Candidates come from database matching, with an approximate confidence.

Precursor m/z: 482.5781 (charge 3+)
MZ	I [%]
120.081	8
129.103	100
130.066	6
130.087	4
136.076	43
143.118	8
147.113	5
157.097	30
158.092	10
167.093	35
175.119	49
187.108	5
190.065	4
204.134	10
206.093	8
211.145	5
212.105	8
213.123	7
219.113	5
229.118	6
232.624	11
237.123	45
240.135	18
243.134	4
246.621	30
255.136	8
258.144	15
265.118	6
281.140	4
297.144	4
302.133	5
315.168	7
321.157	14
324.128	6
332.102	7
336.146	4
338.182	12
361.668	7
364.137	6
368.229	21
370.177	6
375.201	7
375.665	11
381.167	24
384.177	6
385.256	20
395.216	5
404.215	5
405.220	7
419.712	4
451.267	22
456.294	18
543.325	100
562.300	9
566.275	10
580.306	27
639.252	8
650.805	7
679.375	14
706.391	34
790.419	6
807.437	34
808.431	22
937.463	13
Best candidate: KWH(cam)EEVEIYR 85% / anything else 15%
Formula: C66H96N18O19 | Calculated mass: 1444.7099 Da | Share of listed intensity explained: 29% | Bond coverage: 7 of 9 | Protein match: Apolipoprotein A-I (APOA1, P15497) | Residues: 130-139 | Species: Bos taurus | Neutral mass: 1444.712 Da | Stretches of unproven order: K1-W2
Fragment matches:
y(1) 175.119
imm(Y) 136.076
b(3)-NH3^2 246.621
y(4) 580.306
y(3) 451.267
y(5) 679.375
y(2)-NH3 321.157
y(7) 937.463
y(2) 338.182
b(5)-NH3^2 375.665
y(8)^2 566.275
b(2)^2 158.092
y(4)-H2O 562.300
b(3)^2 255.136
int(WH(cam)EE) 639.252
y(9)-NH3^2 650.805
b(5)^2 384.177

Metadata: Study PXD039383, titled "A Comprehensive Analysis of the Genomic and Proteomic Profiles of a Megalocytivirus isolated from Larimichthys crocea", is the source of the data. Organism(s): Megalocytivirus sp. Conditions of this sample: strain: FD201807; material: supernatant of virus-infected cells; genome: OQ475017. Digested with trypsin. Mass spectrometer Q Exactive HF, fragmentation HCD.